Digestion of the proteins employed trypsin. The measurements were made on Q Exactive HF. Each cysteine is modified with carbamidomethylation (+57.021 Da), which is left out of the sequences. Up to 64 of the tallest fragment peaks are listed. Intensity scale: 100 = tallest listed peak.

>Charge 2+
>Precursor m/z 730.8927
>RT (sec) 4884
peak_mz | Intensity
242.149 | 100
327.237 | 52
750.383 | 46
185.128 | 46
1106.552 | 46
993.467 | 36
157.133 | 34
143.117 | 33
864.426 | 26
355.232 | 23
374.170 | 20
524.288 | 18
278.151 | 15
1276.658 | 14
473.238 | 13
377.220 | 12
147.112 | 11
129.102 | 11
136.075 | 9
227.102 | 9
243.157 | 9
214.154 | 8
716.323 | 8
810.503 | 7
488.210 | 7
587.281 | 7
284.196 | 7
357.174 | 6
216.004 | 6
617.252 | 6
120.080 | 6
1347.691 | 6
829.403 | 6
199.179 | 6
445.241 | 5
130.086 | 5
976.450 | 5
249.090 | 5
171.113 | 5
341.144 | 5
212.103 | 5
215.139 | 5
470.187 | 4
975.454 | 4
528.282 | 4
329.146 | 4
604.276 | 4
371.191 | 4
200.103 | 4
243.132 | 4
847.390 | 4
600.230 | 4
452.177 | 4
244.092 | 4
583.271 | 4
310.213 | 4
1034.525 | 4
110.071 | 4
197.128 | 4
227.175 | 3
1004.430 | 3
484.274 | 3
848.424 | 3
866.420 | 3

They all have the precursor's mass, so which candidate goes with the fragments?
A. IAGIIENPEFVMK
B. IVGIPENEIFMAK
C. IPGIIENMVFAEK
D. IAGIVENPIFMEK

A.

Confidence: 0.99
Peak labels:
b3	242.15
a4	327.24
y6	750.38
b2	185.13
y9	1106.55
y8	993.47
a2	157.13
GI-CO internal	143.12
y7	864.43
b4	355.23
PEF internal	374.17
y4	524.29
y2	278.15
y11	1276.66
PEFV internal	473.24
y3	377.22
y1	147.11
y1-H2O	129.10
PE internal	227.10
a3	214.15
NPEF internal	488.21
GII internal	284.20
IEN internal	357.17
Imm-F	120.08
y12	1347.69
II-CO internal	199.18
y1-NH3	130.09
y8-H2O M+1	976.45
GI internal	171.11
ENP internal	341.14
NP internal	212.10
IE-CO internal	215.14
ENPE internal	470.19
y8-H2O	975.45
PEFVM internal	604.28
IE internal	243.13
EN internal	244.09
II internal	227.18